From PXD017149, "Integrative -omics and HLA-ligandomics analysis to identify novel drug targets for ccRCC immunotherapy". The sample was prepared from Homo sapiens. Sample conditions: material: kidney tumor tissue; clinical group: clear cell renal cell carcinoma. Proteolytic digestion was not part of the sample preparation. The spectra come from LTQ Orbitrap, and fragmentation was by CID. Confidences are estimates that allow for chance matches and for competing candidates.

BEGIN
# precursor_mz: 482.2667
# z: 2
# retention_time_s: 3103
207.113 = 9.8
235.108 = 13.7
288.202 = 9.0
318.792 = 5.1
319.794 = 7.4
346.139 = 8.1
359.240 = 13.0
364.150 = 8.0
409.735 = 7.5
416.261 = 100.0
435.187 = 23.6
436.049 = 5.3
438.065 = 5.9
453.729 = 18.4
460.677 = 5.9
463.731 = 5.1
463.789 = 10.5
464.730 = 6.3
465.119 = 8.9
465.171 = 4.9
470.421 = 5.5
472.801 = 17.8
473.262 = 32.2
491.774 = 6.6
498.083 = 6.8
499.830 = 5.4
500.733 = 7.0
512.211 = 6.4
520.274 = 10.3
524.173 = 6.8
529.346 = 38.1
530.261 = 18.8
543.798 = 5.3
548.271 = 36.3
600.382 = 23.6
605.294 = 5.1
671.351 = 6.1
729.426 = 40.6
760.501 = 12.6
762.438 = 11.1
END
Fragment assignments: 288.20 is y2 +LR, 359.24 is y3 +A, 416.26 is y4 +G, 529.35 is y5 +I, 600.38 is y6 +A, 729.43 is y7 +E, 235.11 is b2 +FS, 364.15 is b3 +E, 435.19 is b4 +A, 548.27 is b5 +I, 605.29 is b6 +G, 346.14 is b3-H2O, 530.26 is b5-H2O, 207.11 is a2, 520.27 is a5, 473.26 is precursor-H2O++
First choice: FSEAIGALR
Conf.: confident
Chemical formula: C43H70N12O13; Explained intensity: 67%; Backbone bonds with an ion: 6 of 8; Observed mass: 962.519 Da; Residues whose order the peaks leave open: F1-S2, L8-R9